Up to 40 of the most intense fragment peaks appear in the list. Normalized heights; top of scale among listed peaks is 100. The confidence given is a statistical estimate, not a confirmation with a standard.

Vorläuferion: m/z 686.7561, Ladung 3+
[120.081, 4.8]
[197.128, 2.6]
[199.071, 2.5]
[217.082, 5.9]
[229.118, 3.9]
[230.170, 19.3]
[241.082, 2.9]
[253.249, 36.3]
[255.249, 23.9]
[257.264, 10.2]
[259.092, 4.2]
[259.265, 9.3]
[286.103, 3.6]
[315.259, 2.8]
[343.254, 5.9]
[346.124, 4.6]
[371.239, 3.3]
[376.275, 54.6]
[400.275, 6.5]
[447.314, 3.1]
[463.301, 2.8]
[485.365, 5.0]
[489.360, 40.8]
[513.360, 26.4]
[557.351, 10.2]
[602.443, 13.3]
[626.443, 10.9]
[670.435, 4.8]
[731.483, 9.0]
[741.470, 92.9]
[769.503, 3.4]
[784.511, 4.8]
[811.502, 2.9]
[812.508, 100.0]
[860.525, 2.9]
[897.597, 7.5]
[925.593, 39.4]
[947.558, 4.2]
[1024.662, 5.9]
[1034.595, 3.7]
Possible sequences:
1) [TMT6plex]-LGLIDAIVSSEELLK[TMT6plex] (prob. 0.99)
Molecular formula: C88[13C]8H166N18[15N]2O28 | Precursor error: +3.6 ppm | Cleavages seen: 14 of 14 | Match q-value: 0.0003 | From protein: Altered inheritance of mitochondria protein 1 (KIW84_011109, A0A9D5BC66) | Location: 177-191 | Residues whose order the peaks leave open: none
Marked peaks:
- internal SE-H2O, 199.071
- internal SE, 217.082
- internal ID, 229.118
- cleaved tag, 230.170
- internal EE-H2O, 241.082
- internal EE, 259.092
- a1, 315.259
- b1, 343.254
- internal SEE, 346.124
- y1, 376.275
- b2, 400.275
- a3, 485.365
- y2, 489.360
- b3, 513.360
- y3, 602.443
- b4, 626.443
- y4, 731.483
- b5, 741.470
- a6, 784.511
- b6, 812.508
- y5, 860.525
- a7, 897.597
- b7, 925.593
- y6, 947.558
- b8, 1024.662
- y7, 1034.595

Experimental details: Source organism: Lathyrus oleraceus subsp. oleraceus. Sample details: material: seed protein isolate. The protease used was trypsin. Spectrometer: Q Exactive.